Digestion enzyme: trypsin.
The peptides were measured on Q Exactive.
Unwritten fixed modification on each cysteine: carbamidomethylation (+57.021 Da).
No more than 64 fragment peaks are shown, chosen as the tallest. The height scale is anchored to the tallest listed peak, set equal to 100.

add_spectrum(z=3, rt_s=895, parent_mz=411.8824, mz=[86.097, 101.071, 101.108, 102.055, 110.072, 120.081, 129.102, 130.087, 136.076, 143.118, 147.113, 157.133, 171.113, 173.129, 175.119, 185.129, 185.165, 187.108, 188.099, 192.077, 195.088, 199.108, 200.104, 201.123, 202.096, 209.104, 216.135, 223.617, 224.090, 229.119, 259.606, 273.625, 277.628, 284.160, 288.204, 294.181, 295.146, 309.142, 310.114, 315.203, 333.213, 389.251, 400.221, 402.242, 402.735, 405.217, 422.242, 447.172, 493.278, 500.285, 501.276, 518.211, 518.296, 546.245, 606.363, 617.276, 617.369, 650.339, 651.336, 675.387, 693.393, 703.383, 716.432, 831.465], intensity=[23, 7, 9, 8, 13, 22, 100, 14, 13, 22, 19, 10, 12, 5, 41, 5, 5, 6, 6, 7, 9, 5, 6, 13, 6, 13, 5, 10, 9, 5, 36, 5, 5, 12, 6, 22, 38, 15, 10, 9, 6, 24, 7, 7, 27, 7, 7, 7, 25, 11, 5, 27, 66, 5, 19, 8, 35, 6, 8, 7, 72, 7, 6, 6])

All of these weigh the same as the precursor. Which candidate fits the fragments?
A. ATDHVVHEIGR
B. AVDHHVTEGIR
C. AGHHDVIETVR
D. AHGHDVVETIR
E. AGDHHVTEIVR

Option D, AHGHDVVETIR.

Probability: 0.99
Peak annotations:
ion	m/z
L/I immonium	86.10
E immonium	102.06
H immonium	110.07
y1	175.12
b4++	202.10
b2	209.10
b5++	259.61
y2	288.20
b6++	309.14
int GHD	310.11
y3	389.25
int HGHD	447.17
y4-H2O	500.29
b5	518.21
y4	518.30
b6	617.28
y5	617.37
y6	716.43
y7	831.47
Probably mixed in: KSIAQFK (2+, m/z 411.25): y1 147.11, b2 216.14, y2 294.18, y3 422.24, y4 493.28, y5 606.36, b6 675.39, y6 693.39